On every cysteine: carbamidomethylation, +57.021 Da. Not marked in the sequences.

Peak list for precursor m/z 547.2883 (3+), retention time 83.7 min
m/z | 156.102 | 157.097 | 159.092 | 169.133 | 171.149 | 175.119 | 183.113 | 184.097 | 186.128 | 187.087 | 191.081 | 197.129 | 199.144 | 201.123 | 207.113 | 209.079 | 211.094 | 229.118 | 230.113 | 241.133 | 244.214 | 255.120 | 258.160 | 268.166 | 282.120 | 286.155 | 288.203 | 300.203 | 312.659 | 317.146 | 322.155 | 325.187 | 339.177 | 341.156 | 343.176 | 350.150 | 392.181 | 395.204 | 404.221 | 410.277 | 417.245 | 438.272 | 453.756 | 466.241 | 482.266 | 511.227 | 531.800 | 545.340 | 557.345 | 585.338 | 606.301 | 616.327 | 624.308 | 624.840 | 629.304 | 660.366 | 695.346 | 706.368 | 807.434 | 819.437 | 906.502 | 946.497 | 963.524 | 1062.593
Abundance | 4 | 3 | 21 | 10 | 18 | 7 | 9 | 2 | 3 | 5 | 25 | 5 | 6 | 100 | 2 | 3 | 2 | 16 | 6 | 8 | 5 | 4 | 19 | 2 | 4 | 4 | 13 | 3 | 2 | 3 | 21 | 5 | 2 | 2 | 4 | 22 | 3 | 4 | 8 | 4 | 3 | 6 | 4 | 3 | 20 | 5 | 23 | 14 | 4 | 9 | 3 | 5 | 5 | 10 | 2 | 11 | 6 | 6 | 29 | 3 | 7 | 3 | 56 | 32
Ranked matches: {"DLYWVGVFDKELR": 0.99}
Mods: none | Molecular formula: C78H114N18O21 | Precursor error: +1.5 ppm | Bonds covered: 11 of 12 | Species: Entamoeba histolytica | Observed mass: 1638.843 Da
Labelled peaks: VG internal (157.097), imm W (159.092), y1 (175.119), a2 (201.123), b2 (229.118), WV-CO internal (258.160), WV internal (286.155), y2 (288.203), YW-CO internal (322.155), WVG internal (343.176), YW internal (350.150), b3 (392.181), y6(2+) (404.221), y3 (417.245), y7(2+) (453.756), y8(2+) (482.266), y9(2+) (531.800), y4 (545.340), y10-NH3(2+) (616.327), y10(2+) (624.840), y5 (660.366), y11(2+) (706.368), y6 (807.434), y7 (906.502), y8-NH3 (946.497), y8 (963.524), y9 (1062.593)

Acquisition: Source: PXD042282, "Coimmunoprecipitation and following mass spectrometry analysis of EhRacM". Taxonomy: Entamoeba histolytica HM-1:IMSS. Experimental condition: strain: HM-1:IMSS; material: trophozoites; genotype: empty vector (pEhEx-HA mock); treatment: DSP crosslinking; medium: BIS medium; extract: anti-HA co-immunoprecipitation eluate. The sample was digested using trypsin. Instrument | Orbitrap Fusion Lumos.